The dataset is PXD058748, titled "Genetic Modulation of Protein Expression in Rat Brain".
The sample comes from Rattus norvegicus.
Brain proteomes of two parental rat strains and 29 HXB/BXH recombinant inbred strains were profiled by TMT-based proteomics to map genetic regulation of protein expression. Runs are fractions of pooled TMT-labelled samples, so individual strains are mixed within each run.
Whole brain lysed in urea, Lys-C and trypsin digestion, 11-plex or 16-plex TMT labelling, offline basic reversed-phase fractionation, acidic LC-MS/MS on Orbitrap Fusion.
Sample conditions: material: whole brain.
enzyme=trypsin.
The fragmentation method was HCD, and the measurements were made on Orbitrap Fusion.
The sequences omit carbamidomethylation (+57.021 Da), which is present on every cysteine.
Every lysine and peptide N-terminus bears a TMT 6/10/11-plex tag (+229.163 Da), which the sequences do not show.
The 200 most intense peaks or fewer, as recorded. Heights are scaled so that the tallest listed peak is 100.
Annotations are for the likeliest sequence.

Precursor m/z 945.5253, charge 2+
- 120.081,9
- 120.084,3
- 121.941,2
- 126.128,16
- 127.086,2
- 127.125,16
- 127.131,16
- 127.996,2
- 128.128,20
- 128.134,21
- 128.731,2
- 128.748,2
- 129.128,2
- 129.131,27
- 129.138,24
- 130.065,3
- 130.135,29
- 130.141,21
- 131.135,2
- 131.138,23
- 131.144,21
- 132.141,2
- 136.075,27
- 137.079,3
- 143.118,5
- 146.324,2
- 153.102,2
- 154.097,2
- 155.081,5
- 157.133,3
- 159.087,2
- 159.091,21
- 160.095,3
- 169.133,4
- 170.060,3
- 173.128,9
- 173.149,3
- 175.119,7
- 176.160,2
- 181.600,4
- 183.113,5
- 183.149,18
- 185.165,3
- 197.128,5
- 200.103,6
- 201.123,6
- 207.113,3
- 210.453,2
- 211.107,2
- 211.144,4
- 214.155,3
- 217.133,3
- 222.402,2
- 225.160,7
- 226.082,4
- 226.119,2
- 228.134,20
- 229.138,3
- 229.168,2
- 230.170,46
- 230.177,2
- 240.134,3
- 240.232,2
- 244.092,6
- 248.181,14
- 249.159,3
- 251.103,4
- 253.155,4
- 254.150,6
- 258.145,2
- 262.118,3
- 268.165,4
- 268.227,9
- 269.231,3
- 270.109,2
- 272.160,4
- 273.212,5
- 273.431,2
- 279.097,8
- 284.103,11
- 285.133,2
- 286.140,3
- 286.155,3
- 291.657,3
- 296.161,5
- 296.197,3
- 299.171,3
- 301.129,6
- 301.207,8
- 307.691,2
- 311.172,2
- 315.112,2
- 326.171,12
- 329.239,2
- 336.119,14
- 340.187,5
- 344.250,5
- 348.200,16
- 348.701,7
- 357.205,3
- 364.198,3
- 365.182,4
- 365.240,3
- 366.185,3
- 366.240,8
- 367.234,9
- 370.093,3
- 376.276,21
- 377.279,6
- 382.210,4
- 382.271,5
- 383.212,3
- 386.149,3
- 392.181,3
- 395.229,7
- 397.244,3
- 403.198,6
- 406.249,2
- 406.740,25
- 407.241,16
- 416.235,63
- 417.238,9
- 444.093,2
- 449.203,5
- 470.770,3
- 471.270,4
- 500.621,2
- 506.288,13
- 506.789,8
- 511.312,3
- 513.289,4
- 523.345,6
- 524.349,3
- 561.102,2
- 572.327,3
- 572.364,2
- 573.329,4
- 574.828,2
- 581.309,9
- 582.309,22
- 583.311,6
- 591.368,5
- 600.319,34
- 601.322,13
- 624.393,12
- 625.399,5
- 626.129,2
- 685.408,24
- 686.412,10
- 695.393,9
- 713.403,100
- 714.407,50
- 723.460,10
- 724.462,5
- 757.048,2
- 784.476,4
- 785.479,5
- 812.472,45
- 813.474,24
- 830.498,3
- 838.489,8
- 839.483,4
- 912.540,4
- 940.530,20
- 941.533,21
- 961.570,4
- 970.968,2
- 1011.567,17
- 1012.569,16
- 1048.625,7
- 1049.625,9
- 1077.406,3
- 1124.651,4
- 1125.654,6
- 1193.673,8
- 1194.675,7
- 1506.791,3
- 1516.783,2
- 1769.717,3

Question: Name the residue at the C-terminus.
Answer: Valine, i.e. V.

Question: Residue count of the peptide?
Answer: The peptide has 16 residues.

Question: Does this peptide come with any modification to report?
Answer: No modifications to list.

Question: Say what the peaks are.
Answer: 126.128 [tag reporter] | 127.125 [tag reporter] | 127.131 [tag reporter] | 128.128 [tag reporter] | 128.134 [tag reporter] | 129.128 [tag reporter] | 129.131 [tag reporter] | 129.138 [tag reporter] | 130.135 [tag reporter] | 130.141 [tag reporter] | 131.135 [tag reporter] | 131.138 [tag reporter] | 131.144 [tag reporter] | 132.141 [tag reporter+i] | 136.075 [imm(Y)] | 137.079 [imm(Y)+i] | 230.170 [tag ion] | 254.150 [int ALS-H2O] | 272.160 [int ALS] | 273.212 [a1] | 286.140 [int DGL] | 299.171 [int VQA] | 301.207 [b1] | 336.119 [int YDG] | 392.181 [int LYD] | 397.244 [int PSIV] | 416.235 [b2] | 417.238 [b2+i] | 449.203 [int LYDG] | 513.289 [b3] | 572.327 [a4] | 582.309 [b4-H2O] | 583.311 [b4-H2O+i] | 600.319 [b4] | 601.322 [b4+i] | 685.408 [a5] | 686.412 [a5+i] | 695.393 [b5-H2O] | 713.403 [b5] | 714.407 [b5+i] | 784.476 [a6] | 812.472 [b6] | 813.474 [b6+i] | 912.540 [a7] | 940.530 [b7] | 941.533 [b7+i] | 1011.567 [b8] | 1012.569 [b8+i] | 1124.651 [b9] | 1193.673 [b10-H2O] | 1194.675 [b10-H2O+i]

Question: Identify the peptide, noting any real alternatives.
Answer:
1) ADPSIVQALSLYDGLV [very strong]